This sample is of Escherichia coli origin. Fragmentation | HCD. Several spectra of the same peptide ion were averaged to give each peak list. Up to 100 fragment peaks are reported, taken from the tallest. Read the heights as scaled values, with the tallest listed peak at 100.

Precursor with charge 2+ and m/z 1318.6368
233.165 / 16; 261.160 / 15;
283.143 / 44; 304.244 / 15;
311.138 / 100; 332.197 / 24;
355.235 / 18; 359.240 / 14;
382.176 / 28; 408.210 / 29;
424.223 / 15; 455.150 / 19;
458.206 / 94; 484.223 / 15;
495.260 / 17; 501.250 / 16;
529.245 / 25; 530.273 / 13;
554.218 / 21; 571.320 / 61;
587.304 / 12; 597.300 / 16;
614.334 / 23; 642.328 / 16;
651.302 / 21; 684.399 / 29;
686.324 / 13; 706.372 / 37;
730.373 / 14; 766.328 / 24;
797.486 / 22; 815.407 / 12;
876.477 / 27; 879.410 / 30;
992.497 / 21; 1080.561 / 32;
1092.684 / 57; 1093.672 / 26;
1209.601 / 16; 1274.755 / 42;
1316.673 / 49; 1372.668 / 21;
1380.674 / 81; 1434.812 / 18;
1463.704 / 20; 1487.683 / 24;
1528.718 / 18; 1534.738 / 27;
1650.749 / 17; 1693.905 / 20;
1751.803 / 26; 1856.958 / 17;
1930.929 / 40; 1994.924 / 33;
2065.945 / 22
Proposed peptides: {"FYFIAPDALAM[Oxidation]PQYILDM[Oxidation]LDEK": 0.90}
Source protein: Aspartate carbamoyltransferase catalytic subunit (pyrB, P0A786); Location: 185-206; Organism: Escherichia coli; Order not fixed by the main ion series: F1-Y2, I4-A5, P6-M11, P12-Y14, M18-K22
Annotation: 283.143: a_2, 311.138: b_2, 332.197: internal FIA, 424.223: internal YFI, 458.206: b_3, 495.260: internal YFIA, 587.304: y_5-CH4SO, 614.334: a_5, 642.328: b_5, 651.302: y_5, 730.373: internal PQYILD, 766.328: y_6, 815.407: y_7-CH4SO, 879.410: y_7, 992.497: y_8, 1316.673: y_11-CH4SO, 1380.674: y_11, 1463.704: b_13-H2O, 1534.738: y_13-CH4SO, 1930.929: y_17-CH4SO, 1994.924: y_17